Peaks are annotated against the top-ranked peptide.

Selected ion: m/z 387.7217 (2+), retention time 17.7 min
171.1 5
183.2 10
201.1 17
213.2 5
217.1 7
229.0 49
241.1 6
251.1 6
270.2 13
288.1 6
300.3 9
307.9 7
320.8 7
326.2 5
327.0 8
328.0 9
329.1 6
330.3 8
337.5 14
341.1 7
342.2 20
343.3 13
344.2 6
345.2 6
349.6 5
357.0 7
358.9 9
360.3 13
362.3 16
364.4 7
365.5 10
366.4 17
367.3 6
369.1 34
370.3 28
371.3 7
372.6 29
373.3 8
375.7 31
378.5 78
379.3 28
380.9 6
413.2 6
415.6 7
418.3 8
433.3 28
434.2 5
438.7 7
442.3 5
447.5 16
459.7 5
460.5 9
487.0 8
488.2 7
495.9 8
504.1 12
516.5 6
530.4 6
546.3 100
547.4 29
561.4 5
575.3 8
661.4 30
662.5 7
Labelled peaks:
mz,ion
362.3,y3 +TNK
433.3,y4 +A
546.3,y5 +L
661.4,y6 +D
229.0,b2 +ID
342.2,b3 +L
413.2,b4 +A
201.1,a2
378.5,prec-H2O^2
434.2,y4 iso1
547.4,y5 iso1
662.5,y6 iso1
Potential peptides:
* IDLATNK (90%)
Calculated mass: 773.4283 Da | Explained intensity: 42% | Backbone bonds with an ion: 4 of 6 | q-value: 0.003 | From protein: Ribosome hibernation promotion factor (yvyD, P28368) | Position in protein: 77-83 | Species: Bacillus subtilis | Precursor neutral mass: 773.429 Da | Peptide ends: one end was not made by the enzyme

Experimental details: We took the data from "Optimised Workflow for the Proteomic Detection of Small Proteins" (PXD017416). Sample: Bacillus subtilis subsp. subtilis str. 168. Conditions of this sample: strain: 168 trp+; material: cells (intracellular proteins); extract: Lys-C digest; method: LTQ Orbitrap Elite, CID. Fragmentation was done with CID. Fragment masses are of low resolution, good to about 0.5 m/z.